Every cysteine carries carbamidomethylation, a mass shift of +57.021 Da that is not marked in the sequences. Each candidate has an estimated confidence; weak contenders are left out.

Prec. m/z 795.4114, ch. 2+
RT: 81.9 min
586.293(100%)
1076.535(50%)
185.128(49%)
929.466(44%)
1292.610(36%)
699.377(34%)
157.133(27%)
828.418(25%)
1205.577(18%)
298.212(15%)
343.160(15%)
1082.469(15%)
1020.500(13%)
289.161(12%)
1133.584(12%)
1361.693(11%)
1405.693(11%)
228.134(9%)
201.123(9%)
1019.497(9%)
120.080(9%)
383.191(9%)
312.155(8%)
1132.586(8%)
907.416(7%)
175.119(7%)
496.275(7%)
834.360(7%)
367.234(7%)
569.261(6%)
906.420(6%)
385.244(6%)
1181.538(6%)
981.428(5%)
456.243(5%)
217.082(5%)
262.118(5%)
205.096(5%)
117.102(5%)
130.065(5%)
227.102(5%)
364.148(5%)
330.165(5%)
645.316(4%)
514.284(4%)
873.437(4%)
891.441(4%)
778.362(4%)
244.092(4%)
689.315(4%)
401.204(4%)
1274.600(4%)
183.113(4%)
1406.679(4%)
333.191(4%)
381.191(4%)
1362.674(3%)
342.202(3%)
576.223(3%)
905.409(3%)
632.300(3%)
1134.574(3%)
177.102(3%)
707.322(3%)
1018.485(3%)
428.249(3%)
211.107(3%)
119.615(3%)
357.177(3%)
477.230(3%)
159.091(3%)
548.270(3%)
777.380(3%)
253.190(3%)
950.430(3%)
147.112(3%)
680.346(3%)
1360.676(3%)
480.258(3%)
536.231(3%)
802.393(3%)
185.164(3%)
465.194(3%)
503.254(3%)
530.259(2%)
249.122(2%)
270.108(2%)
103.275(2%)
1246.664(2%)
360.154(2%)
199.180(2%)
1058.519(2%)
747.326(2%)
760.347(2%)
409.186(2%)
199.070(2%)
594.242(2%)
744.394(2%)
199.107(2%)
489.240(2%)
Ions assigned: 175.119 y1, 289.161 y2, 489.240 y4, 586.293 y5, 699.377 y6, 828.418 y7, 929.466 y8, 1076.535 y9, 1205.577 y10, 1292.610 y11, 1405.693 y12, 185.128 b2, 298.212 b3, 385.244 b4, 514.284 b5, 891.441 b8, 569.261 y5-NH3, 1058.519 y9-H2O, 530.259 y9-NH3++, 1274.600 y11-H2O, 367.234 b4-H2O, 496.275 b5-H2O, 744.394 b7-H2O, 873.437 b8-H2O, 157.133 a2, 183.113 internal-LS-H2O, 199.070 internal-SE-H2O, 201.123 internal-LS, 217.082 internal-SE, 244.092 internal-EN, 249.122 internal-FT, 312.155 internal-LSE-H2O, 330.165 internal-LSE, 364.148 internal-SEF, 465.194 internal-SEFT, 477.230 internal-LSEF, 120.080 F immonium
Ranking:
1. AILSEFTEIPAENR | very high
Formula: C70H112N18O24; Precursor mass error: -0.9 ppm; Bond coverage: 11 of 13; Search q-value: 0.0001; From protein: AAA+ ATPase domain-containing protein (AXG93_2090s1200, A0A176W9Q2); Protein's organism: Marchantia polymorpha

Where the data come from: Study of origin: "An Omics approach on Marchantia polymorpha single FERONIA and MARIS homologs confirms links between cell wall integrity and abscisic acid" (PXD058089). The sample under study is from Marchantia polymorpha. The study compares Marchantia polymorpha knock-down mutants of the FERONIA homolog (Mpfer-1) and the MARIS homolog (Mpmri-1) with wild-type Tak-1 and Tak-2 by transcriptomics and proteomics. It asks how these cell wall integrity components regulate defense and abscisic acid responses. Sample conditions: run type: fraction series; material: thallus with rhizoids; pooled conditions: Tak-1, Tak-2, Mpfer-1, Mpmri-1; extract: strong cation exchange fractionation; fraction: SCX fraction 7. Protease: trypsin. Data were collected with HCD fragmentation on Q Exactive Plus.